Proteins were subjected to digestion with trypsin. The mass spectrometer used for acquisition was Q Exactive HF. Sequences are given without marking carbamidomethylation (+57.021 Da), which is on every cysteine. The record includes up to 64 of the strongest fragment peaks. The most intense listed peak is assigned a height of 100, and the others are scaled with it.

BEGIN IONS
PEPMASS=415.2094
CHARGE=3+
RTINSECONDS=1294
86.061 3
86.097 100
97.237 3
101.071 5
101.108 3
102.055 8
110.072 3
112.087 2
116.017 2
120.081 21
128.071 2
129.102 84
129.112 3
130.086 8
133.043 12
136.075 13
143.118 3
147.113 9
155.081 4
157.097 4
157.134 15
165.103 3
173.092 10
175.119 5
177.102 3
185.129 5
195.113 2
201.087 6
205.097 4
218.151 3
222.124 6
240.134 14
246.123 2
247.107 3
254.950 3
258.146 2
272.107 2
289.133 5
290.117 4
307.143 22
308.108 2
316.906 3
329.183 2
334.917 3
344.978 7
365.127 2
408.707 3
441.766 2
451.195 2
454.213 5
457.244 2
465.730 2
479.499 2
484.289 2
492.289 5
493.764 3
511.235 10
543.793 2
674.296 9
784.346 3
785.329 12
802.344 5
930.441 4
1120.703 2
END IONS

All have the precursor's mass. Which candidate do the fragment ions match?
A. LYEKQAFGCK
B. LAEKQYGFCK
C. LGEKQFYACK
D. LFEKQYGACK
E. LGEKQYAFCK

The answer is B. Tally of matched b and y ions: 3 for A, 9 for B, 2 for C, 2 for D and 3 for E.

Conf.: confident
Fragment ions:
immonium L/I 86.097
immonium Q 101.071
immonium K 101.108
immonium E 102.055
immonium F 120.081
y1-H2O 129.102
y1-NH3 130.086
immonium C(cam) 133.043
immonium Y 136.075
y1 147.113
a2 157.134
int. AE-CO 173.092
int. GF-CO 177.102
b2 185.129
int. AE 201.087
int. GF 205.097
int. EK-H2O 240.134
int. EK 258.146
y2-H2O 289.133
y2-NH3 290.117
y2 307.143
int. FC 308.108
int. AEK 329.183
int. GFC 365.127
y3 454.213
int. AEKQ 457.244
y7 2+ 465.730
y4 511.235
y5 674.296
y6-NH3 785.329
y6 802.344
y7 930.441